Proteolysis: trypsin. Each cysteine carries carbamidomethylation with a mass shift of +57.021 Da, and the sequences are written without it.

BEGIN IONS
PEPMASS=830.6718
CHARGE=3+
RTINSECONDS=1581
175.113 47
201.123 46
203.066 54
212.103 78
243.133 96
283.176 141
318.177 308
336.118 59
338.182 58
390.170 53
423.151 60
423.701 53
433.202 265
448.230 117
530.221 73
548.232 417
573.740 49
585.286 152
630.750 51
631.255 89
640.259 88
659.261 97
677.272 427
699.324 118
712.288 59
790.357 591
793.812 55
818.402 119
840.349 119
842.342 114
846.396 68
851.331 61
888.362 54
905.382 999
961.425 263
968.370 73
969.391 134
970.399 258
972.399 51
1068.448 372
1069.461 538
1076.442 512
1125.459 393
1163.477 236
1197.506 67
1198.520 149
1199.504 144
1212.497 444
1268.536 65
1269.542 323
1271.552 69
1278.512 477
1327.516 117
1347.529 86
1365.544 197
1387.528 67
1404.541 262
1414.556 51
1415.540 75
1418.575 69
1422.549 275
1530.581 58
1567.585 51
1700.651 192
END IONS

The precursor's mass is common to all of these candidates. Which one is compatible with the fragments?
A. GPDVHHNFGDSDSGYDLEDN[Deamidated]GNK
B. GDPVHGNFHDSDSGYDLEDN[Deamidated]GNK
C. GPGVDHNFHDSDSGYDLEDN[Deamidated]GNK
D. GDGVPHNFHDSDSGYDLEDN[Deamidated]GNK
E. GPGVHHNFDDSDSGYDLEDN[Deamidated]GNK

Candidate E: GPGVHHNFDDSDSGYDLEDN[Deamidated]GNK.

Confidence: 98%
Peak annotations:
m/z 203.066: internal-DS
m/z 212.103: b3
m/z 243.133: internal-LE
m/z 318.177: y3
m/z 336.118: internal-GYD
m/z 423.151: internal-DSGY
m/z 423.701: b8^2
m/z 433.202: y4
m/z 448.230: b5
m/z 530.221: y5-H2O
m/z 548.232: y5
m/z 573.740: b11-NH3^2
m/z 585.286: b6
m/z 630.750: b12-H2O^2
m/z 631.255: b12-NH3^2
m/z 659.261: y6-H2O
m/z 677.272: y6
m/z 699.324: b7
m/z 790.357: y7
m/z 818.402: a8
m/z 846.396: b8
m/z 888.362: y8-NH3
m/z 905.382: y8
m/z 961.425: b9
m/z 1068.448: y9
m/z 1076.442: b10
m/z 1125.459: y10
m/z 1163.477: b11
m/z 1212.497: y11
m/z 1278.512: b12
m/z 1327.516: y12
m/z 1347.529: b13-H2O
m/z 1365.544: b13
m/z 1404.541: b14-H2O
m/z 1414.556: y13
m/z 1422.549: b14
m/z 1700.651: b16